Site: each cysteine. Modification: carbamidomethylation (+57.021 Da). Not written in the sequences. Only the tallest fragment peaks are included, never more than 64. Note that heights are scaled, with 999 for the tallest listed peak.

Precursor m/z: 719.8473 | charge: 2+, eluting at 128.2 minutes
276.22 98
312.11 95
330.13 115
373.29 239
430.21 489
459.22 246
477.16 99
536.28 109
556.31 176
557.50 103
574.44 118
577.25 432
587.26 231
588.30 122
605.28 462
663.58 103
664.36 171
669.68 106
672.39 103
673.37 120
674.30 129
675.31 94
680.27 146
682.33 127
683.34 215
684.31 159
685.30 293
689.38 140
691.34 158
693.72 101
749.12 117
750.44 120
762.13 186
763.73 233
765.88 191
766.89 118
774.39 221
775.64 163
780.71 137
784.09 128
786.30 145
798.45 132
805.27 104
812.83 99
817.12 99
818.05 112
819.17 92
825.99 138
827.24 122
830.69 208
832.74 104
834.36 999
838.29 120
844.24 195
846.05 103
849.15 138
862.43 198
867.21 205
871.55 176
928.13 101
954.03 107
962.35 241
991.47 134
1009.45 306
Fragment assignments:
y2	276.22
y3	373.29
y4	430.21
y5	577.25
y6	664.36
y8	834.36
y9	962.35
b3	330.13
b4	477.16
b5	605.28
b8	862.43
b9	1009.45
b3-H2O	312.11
b4-H2O	459.22
b5-H2O	587.26
b9-H2O	991.47
Leading candidate: DITFQIGSFGPQE [very strong]
Mods: none
Bonds covered: 8 of 12
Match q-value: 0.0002
From protein: Acetyl-CoA carboxylase (cut6, P78820)
Protein's organism: Schizosaccharomyces pombe

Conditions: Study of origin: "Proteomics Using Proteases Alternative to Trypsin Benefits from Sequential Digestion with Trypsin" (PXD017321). The sample was prepared from Schizosaccharomyces pombe OY26. Recorded with CID fragmentation (instrument: LTQ Orbitrap Elite). Fragments were measured at unit resolution, so match them within 0.5 m/z.